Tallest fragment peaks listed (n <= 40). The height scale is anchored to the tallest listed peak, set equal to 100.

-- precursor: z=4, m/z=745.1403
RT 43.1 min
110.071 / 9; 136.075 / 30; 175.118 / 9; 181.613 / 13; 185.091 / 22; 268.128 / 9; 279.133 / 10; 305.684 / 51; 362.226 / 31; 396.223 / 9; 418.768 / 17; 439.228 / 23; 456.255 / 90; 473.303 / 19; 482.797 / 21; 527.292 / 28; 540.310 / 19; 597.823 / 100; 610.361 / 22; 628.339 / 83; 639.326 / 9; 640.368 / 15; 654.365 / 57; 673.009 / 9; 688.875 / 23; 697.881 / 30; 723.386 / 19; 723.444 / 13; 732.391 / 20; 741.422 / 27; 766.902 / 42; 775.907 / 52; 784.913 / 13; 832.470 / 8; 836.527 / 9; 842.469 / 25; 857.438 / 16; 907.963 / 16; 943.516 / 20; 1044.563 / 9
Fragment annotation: b8²⁺ = 597.823, y4 = 456.255, y6 = 628.339, b9²⁺ = 654.365, b12-H2O²⁺ = 775.907, b3²⁺ = 305.684, b4²⁺ = 362.226, immonium Y = 136.075, b10²⁺ = 697.881, y5 = 527.292, y7 = 741.422, y8 = 842.469, b10-H2O²⁺ = 688.875, y4-NH3 = 439.228, internal-PS = 185.091, b3 = 610.361, b6²⁺ = 482.797, y9 = 943.516, b11-H2O²⁺ = 732.391, b2 = 473.303, b7²⁺ = 540.310, b5²⁺ = 418.768, b13-H2O²⁺ = 857.438, b14-H2O²⁺ = 907.963, b4 = 723.444, b12²⁺ = 784.913, y10 = 1044.563, b5 = 836.527, immonium H = 110.071, y1 = 175.118
Ranked matches:
* [TMTpro]-PAHLLQDDISSSYTTTTTITAPPSR (0.99)
PTMs: a TMTpro tag on the N-terminus; Molecular formula: C123[13C]7H210N32[15N]2O45; Calculated monoisotopic mass: 2976.5365 Da; Cleavages seen: 18 of 24

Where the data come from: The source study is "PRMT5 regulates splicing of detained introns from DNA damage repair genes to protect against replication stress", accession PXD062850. The sample was taken from Homo sapiens. Recorded for this sample: material: Merkel cell carcinoma cells. Digestion enzyme: trypsin. Data were collected with HCD fragmentation on Orbitrap Eclipse.